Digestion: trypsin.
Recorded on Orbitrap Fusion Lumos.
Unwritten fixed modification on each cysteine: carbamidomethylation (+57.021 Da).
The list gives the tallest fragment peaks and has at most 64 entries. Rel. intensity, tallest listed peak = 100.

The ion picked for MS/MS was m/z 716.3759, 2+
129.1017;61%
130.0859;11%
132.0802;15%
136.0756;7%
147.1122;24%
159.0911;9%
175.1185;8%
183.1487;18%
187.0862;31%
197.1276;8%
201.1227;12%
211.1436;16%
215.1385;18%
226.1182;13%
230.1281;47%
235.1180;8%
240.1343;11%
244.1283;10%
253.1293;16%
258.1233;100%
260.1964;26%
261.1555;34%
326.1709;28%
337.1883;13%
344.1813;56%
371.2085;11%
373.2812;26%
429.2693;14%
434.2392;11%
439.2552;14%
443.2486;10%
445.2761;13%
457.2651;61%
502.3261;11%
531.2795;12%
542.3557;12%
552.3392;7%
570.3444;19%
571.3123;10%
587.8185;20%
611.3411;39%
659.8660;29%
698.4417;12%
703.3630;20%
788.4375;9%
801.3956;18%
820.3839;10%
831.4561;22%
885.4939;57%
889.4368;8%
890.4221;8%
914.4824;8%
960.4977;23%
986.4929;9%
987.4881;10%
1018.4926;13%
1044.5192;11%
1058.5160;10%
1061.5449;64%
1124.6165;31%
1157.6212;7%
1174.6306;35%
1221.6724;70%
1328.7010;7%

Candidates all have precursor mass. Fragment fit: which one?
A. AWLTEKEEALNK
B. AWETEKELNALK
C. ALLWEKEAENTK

Result: A, AWLTEKEEALNK. How many b and y ions does each candidate match? 13 for A, 7 for B and 1 for C.

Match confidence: confident, 99%
Interpreted peaks:
129.1017 y1-H2O
130.0859 y1-NH3
147.1122 y1
159.0911 immonium W
230.1281 a2
244.1283 y2-NH3
258.1233 b2
261.1555 y2
326.1709 internal-LTE-H2O
344.1813 internal-LTE
371.2085 b3
445.2761 y4
531.2795 y9^2
587.8185 y10^2
703.3630 y6
831.4561 y7
960.4977 y8
1044.5192 y9-NH3
1058.5160 b9
1061.5449 y9
1174.6306 y10